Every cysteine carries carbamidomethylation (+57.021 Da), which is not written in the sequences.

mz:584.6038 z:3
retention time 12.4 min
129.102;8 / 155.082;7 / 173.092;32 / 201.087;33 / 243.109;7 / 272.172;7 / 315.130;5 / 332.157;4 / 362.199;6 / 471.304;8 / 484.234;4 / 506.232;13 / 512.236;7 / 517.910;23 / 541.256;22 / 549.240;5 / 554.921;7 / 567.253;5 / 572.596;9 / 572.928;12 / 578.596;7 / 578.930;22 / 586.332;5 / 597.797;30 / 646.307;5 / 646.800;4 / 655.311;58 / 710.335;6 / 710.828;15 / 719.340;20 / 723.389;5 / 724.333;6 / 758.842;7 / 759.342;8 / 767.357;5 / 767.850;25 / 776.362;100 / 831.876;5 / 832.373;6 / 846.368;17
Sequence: AENQDLNEDHDAKPR [99%]
PTMs: none | Elemental formula: C70H110N24O29 | Calculated mass: 1750.7871 Da | Precursor mass error: +1.4 ppm | Bonds covered: 10 of 14
Identified fragments:
y13^2: 776.362
y11^2: 655.311
b2: 201.087
a2: 173.092
y10^2: 597.797
y13-17^2: 767.850
y13^3: 517.910
y9^2: 541.256
precursor-17^3: 578.930
y12^2: 719.340
y12-17^2: 710.828
y4: 471.304
internal NQ: 243.109
precursor-18^3: 578.596
y2: 272.172
y14-17^2: 832.373
y12-18^2: 710.335
y6^2: 362.199
y13-18^2: 767.357
y6: 723.389
b3: 315.130
y11-18^2: 646.307
y5: 586.332
y14-18^2: 831.876
y8^2: 484.234
y11-17^2: 646.800

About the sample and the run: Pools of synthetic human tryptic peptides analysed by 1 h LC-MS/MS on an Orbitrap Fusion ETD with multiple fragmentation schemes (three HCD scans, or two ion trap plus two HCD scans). Sample details: run type: standard. Fragmentation technique: HCD. Origin: chemical peptide synthesis.